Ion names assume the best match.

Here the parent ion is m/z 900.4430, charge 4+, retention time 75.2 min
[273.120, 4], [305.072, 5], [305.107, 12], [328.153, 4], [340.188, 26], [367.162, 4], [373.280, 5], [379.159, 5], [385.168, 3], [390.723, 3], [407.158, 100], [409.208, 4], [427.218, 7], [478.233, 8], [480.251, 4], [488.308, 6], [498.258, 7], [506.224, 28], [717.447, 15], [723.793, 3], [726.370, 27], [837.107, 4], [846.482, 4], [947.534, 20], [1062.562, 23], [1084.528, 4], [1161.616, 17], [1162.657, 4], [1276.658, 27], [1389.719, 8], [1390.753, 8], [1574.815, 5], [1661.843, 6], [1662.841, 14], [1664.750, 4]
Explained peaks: y3 +LLK = 373.280; y4 +D = 488.308; y6 +TK = 717.447; y7 +E = 846.482; y8 +T = 947.534; y9 +D = 1062.562; y10 +V = 1161.616; y11 +D = 1276.658; y12 +L = 1389.719; y14 +GQ = 1574.815; y15 +S = 1661.843; b3 +DQY = 407.158; b4 +V = 506.224; a3 = 379.159; internal SGQ = 273.120; internal PEIS = 427.218
Putative peptide: DQYVPEISALDFTQNSESGQLDVDTETKDLLK
Assignment confidence: good, 90%
PTMs: none
Chemical formula: C155H244N38O60
Calculated mass: 3597.7210 Da
Precursor error: +6.1 ppm
Bonds covered: 13 of 31
Organism: Sordaria macrospora

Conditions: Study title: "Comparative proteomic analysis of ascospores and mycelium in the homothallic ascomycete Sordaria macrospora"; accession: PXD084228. This sample is of Sordaria macrospora origin. The study compares the proteomes of wild-type Sordaria macrospora sexual spores (ascospores) and vegetative mycelium to understand spore stress resistance. Three biological replicates per stage were analysed by label-free quantitative LC-MS after gel fractionation of each sample. The sample: genotype: wild type; medium: SWG medium. Digestion of the proteins employed trypsin. How were the spectra acquired? On Q Exactive HF, using HCD.